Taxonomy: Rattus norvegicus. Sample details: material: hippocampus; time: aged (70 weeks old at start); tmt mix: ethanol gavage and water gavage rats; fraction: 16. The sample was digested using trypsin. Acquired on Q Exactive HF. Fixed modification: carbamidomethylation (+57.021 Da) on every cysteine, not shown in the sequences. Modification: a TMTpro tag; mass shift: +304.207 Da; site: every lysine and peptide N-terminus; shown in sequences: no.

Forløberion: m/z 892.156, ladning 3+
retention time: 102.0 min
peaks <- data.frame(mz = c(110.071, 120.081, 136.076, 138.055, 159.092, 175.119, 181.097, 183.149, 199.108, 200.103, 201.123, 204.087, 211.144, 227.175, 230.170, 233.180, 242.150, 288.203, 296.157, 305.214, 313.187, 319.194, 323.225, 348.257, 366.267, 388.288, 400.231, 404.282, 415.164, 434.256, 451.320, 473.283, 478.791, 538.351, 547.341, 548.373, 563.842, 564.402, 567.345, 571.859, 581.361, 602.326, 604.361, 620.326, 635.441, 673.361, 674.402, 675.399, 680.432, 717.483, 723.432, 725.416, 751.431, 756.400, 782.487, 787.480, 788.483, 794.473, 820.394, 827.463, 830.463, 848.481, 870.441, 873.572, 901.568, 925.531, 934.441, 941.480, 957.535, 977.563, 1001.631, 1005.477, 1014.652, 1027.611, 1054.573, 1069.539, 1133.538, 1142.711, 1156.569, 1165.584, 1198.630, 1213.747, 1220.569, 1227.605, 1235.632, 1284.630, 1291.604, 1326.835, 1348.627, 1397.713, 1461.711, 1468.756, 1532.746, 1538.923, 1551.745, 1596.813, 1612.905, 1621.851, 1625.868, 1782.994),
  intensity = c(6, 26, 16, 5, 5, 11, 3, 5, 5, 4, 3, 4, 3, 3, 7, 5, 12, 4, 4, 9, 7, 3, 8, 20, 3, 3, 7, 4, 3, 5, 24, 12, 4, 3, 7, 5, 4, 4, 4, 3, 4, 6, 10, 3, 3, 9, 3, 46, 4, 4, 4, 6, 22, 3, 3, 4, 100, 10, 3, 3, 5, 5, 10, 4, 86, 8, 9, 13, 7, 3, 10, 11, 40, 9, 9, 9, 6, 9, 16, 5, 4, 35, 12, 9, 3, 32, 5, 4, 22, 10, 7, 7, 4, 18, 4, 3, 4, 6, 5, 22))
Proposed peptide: ELQLILQALGASQANM[Oxidation]AEGQLR
ID confidence: 99%
Competing matches: none found
Theoretical neutral mass: 2673.4444 Da; Bond coverage: 20 of 21; Protein: Glutamyl-tRNA(Gln) amidotransferase subunit B, mitochondrial (Gatb, A6J5Y1); Species: Rattus norvegicus; Precursor neutral mass: 2673.446 Da; Residues the ladder does not order: G19-Q20
Ions assigned: 175.12: y(1), 200.10: QA internal, 227.18: LI internal, 242.15: LQ internal, 288.20: y(2), 305.21: tag ion, 313.19: LQA internal, 434.26: b(1), 473.28: y(4), 547.34: b(2), 602.33: y(5), 673.36: y(6), 675.40: b(3), 756.40: y(7)-CH4SO, 788.48: b(4), 820.39: y(7), 870.44: y(8)-CH4SO, 873.57: a(5), 901.57: b(5), 934.44: y(8), 941.48: y(9)-CH4SO, 1005.48: y(9), 1014.65: b(6), 1069.54: y(10)-CH4SO, 1133.54: y(10), 1142.71: b(7), 1156.57: y(11)-CH4SO, 1213.75: b(8), 1220.57: y(11), 1227.61: y(12)-CH4SO, 1284.63: y(13)-CH4SO, 1291.60: y(12), 1326.84: b(9), 1348.63: y(13), 1397.71: y(14)-CH4SO, 1461.71: y(14), 1468.76: y(15)-CH4SO, 1532.75: y(15), 1596.81: y(16)-CH4SO